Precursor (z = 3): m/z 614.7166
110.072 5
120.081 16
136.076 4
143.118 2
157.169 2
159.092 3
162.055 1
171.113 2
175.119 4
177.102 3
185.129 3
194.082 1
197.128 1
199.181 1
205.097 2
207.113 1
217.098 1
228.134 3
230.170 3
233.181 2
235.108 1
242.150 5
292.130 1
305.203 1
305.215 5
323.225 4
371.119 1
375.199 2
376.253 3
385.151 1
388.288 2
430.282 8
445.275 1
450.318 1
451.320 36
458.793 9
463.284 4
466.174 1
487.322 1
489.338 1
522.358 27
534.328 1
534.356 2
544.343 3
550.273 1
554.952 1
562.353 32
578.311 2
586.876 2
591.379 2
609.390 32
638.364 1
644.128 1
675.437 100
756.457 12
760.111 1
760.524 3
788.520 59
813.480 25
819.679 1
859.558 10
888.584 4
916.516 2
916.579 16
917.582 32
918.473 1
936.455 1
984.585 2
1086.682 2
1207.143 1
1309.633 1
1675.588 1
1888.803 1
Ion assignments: 120.081 is Imm-F, 143.118 is int(GL-CO), 171.113 is int(GL), 177.102 is int(GF-CO), 185.129 is int(LA), 205.097 is int(GF), 207.113 is int(FS-CO), 217.098 is int(FS-H2O), 228.134 is int(GLG), 235.108 is int(FS), 242.150 is int(LAG), 292.130 is int(GFS), 305.215 is cleaved tag, 376.253 is b1, 445.275 is b2-H2O, 451.320 is y1, 463.284 is b2, 522.358 is y2, 534.356 is a3, 544.343 is b3-H2O, 562.353 is b3, 591.379 is y3-H2O, 609.390 is y3, 675.437 is b4, 756.457 is y4, 760.524 is a5, 788.520 is b5, 813.480 is y5, 859.558 is b6, 888.584 is a7, 916.579 is b7, 1086.682 is b9
Peptide: (+304.21)-ASVILAGLGFSAK(+304.21)
Reliability: high, 99%
Mods: a TMTpro tag on the N-terminus and a TMTpro tag on K13
Formula: C73[13C]14H146N16[15N]4O22
Mass error: +0.4 ppm
Explained intensity: 78%
Cleavages seen: 12 of 12
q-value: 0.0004
Protein match: ATP-binding cassette sub-family F member 3 (ABCF3, A0A9F2WJM3)
Protein's organism: Python bivittatus

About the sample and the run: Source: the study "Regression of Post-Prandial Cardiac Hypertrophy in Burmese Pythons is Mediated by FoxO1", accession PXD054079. The sample was taken from Python bivittatus. Experimental condition: material: heart ventricle tissue; mixed: pooled feeding timepoints (TMT multiplex). The protease here was trypsin. Instrument used: Q Exactive HF-X. Where isotope peaks gave a fragment's charge, it was converted to its singly charged m/z.